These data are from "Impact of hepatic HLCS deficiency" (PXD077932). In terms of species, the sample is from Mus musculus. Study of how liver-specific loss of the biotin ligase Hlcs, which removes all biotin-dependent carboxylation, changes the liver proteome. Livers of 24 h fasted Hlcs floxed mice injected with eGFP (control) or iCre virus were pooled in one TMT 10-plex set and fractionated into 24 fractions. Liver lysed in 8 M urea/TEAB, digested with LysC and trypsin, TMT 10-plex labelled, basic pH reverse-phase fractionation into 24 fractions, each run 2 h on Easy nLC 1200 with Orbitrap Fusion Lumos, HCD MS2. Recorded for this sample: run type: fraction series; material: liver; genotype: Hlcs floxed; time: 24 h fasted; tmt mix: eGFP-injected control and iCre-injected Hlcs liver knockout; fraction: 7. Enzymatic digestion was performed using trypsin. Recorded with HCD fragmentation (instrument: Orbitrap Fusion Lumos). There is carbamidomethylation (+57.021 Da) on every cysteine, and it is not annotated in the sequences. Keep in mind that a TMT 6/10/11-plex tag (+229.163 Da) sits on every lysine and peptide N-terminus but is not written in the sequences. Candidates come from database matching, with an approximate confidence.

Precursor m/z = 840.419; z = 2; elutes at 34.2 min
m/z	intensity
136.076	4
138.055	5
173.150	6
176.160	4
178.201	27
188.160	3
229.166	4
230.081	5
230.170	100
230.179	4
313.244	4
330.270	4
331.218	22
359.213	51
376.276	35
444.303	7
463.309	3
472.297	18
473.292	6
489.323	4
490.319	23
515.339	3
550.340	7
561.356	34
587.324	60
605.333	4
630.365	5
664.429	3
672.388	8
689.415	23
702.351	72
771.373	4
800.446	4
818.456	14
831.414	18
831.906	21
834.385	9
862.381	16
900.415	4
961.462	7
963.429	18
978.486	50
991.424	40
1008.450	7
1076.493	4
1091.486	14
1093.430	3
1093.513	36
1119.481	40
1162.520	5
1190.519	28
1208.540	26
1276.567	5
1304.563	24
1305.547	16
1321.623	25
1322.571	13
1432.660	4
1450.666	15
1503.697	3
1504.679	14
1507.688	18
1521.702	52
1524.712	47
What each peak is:
ion	m/z
y1	376.276
y2	490.319
y3	561.356
y4	689.415
y5	818.456
y6	978.486
y7	1093.513
y8	1208.540
y9	1321.623
b1	359.213
b2	472.297
b3	587.324
b4	702.351
b5	862.381
b6	991.424
b7	1119.481
b8	1190.519
b9	1304.563
y2-NH3	473.292
y4-NH3	672.388
y5-H2O	800.446
y6-NH3	961.462
y7-NH3	1076.493
a1	331.218
a2	444.303
a5	834.385
a6	963.429
a7	1091.486
a8	1162.520
a9	1276.567
prec-H2O²⁺	831.414
prec-NH3²⁺	831.906
whole tag	230.170
Top hit: ELDDCEQANK
Probability: 99%
Modifications: only the fixed ones
Calculated monoisotopic mass: 1678.8238 Da
Cleavages seen: 9 of 9
From protein: ERO1-like protein beta (Ero1b, Q8R2E9)
Observed mass: 1678.823 Da
Order taken from the database: none